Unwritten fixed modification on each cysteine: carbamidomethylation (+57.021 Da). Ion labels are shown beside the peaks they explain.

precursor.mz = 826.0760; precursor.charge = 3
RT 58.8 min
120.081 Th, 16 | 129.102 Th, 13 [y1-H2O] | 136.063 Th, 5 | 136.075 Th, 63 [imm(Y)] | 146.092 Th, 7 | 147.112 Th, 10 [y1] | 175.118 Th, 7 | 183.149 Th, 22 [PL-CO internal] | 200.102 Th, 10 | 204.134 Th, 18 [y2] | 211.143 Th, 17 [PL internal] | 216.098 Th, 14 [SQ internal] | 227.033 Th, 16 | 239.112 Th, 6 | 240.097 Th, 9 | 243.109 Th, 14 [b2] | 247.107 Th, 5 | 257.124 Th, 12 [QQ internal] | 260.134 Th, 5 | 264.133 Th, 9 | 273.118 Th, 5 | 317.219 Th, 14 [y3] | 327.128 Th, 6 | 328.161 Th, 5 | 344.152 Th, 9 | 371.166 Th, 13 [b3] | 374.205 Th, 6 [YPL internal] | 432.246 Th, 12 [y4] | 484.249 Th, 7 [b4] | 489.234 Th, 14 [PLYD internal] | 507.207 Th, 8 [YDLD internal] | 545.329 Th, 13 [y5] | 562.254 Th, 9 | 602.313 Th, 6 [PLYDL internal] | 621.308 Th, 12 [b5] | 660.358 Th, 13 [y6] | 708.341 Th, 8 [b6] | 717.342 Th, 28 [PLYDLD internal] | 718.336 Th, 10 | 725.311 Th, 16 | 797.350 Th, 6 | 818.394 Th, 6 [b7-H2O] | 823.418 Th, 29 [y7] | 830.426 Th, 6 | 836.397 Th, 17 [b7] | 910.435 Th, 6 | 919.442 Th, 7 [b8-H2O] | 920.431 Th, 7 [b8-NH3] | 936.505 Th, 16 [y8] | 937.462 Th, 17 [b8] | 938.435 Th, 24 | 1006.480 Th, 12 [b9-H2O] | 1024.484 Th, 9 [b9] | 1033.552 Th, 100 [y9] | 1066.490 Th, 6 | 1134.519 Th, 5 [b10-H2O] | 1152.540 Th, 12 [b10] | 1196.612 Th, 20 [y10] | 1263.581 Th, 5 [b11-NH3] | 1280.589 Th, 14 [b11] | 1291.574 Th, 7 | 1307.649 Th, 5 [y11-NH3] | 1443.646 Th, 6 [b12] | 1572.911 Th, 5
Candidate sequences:
  (carb)-AQQIHSQTSQQYPLYDLDLGK | strong, 85%
Molecular formula: C108H166N30O37
Calculated monoisotopic mass: 2475.2030 Da
Precursor mass error: +1.3 ppm
Intensity explained: 74%
Cleavages seen: 19 of 20
Taxon: Homo sapiens
Precursor neutral mass: 2475.206 Da
Stretches of unproven order: A1-Q2

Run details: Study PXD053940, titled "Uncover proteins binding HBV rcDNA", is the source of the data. Organism: Homo sapiens. Recorded for this sample: strain: HepG2-NTCP-K7; material: cell extract; time: 5 min; extract: streptavidin bead pull-down, urea elution. The peptides result from digestion with trypsin. Recorded with HCD fragmentation (instrument: Orbitrap Exploris 480).